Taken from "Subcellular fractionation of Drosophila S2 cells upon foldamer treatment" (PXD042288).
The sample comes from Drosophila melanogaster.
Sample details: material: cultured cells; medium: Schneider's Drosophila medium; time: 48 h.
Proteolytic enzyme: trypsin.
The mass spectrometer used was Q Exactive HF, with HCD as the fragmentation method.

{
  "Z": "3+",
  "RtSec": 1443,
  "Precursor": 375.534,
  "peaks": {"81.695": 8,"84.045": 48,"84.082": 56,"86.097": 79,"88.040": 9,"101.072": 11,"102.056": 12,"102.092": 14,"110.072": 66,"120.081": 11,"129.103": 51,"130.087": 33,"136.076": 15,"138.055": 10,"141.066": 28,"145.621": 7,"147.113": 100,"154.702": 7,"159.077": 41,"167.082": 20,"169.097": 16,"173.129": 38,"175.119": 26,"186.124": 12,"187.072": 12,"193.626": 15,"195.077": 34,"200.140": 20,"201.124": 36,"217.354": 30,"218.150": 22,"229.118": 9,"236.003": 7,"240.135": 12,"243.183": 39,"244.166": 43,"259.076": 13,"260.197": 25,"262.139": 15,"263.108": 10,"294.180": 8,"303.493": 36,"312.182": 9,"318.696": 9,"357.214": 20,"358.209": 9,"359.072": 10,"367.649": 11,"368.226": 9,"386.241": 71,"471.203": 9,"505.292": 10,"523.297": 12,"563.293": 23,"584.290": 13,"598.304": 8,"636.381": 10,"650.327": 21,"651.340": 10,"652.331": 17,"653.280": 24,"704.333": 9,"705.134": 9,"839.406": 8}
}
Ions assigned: 84.05 = immonium Q-NH3, 84.08 = immonium K-NH3, 86.10 = immonium L/I, 101.07 = a1, 110.07 = immonium H, 129.10 = y1-H2O, 130.09 = y1-NH3, 147.11 = y1, 193.63 = y4++, 200.14 = y2-H2O, 201.12 = y2-NH3, 218.15 = y2, 240.14 = int(PAA), 259.08 = b2-NH3, 318.70 = y6++, 368.23 = y7++, 386.24 = y4, 471.20 = b4-H2O, 523.30 = y5, 584.29 = b5-H2O, 636.38 = y6
Candidate: QM[+15.9949]NVLHPAAK, high
PTMs: oxidation on M2 | Elemental formula: C48H81N15O14S | Theoretical neutral mass: 1123.5808 Da | Bond coverage: 6 of 9 | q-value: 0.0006 | Precursor neutral mass: 1123.580 Da | Order not shown by the fragments: Q1-N3, P7-A8